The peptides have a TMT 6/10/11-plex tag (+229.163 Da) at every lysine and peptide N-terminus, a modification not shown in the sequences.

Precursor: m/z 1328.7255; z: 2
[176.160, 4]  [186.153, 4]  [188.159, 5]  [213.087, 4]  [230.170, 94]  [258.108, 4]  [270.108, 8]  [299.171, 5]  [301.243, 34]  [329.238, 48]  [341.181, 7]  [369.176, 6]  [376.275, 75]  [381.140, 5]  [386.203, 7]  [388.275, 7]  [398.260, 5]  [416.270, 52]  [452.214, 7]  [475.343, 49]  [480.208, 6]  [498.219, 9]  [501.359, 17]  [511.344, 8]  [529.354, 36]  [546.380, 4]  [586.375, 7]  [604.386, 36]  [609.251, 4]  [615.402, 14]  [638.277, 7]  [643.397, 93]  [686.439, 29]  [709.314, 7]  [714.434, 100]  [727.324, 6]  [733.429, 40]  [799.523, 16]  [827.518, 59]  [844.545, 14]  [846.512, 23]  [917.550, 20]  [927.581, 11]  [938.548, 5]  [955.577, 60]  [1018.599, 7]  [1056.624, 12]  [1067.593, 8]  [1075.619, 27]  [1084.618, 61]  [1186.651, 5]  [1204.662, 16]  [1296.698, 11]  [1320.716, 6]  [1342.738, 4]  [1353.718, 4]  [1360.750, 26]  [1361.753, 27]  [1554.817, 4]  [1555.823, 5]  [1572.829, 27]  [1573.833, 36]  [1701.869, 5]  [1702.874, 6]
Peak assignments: 376.275: y(1); 475.343: y(2); 604.386: y(3); 733.429: y(4); 846.512: y(5); 917.550: y(6); 1018.599: y(7); 1075.619: y(8); 1204.662: y(9); 1360.750: y(11); 1572.829: y(13); 1701.869: y(14); 329.238: b(1); 416.270: b(2); 529.354: b(3); 643.397: b(4); 714.434: b(5); 827.518: b(6); 955.577: b(7); 1084.618: b(8); 1296.698: b(10); 1353.718: b(11); 586.375: y(3)-H2O; 1186.651: y(9)-H2O; 1342.738: y(11)-H2O; 1554.817: y(13)-H2O; 398.260: b(2)-H2O; 511.344: b(3)-H2O; 938.548: b(7)-NH3; 1067.593: b(8)-NH3; 301.243: a(1); 388.275: a(2); 501.359: a(3); 615.402: a(4); 686.439: a(5); 799.523: a(6); 927.581: a(7); 1056.624: a(8); 213.087: internal-PD; 258.108: internal-QE; 270.108: internal-PDG; 299.171: internal-LNA; 369.176: internal-PDGV; 386.203: internal-SLNA; 498.219: internal-PDGVE; 230.170: whole tag; 1361.753: y(11) iso1; 1555.823: y(13)-H2O iso1; 1573.833: y(13) iso1; 1702.874: y(14) iso1
Peptide: VSLNALQEPDGVEGTAIEEVK, probability 0.99
Modified residues: only the fixed ones | Formula: C110[13C]8H196N26[15N]2O40 | Calculated mass: 2655.4373 Da | Precursor error: -0.3 ppm | Bonds covered: 19 of 20 | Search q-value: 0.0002 | Protein match: Ryanodine receptor (RyR, Q24498) | Organism: Drosophila melanogaster | Observed mass: 2655.436 Da | Order taken from the database: P9-D10

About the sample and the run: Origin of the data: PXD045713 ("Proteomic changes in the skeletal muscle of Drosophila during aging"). The material is from Drosophila melanogaster. Sample details: run type: fraction series; strain: w1118; material: thorax (skeletal muscle), male; mixed conditions: age 1 week and 8 weeks; fraction: 12. Digestion: trypsin. Fragmentation by HCD; spectra measured on Orbitrap Fusion.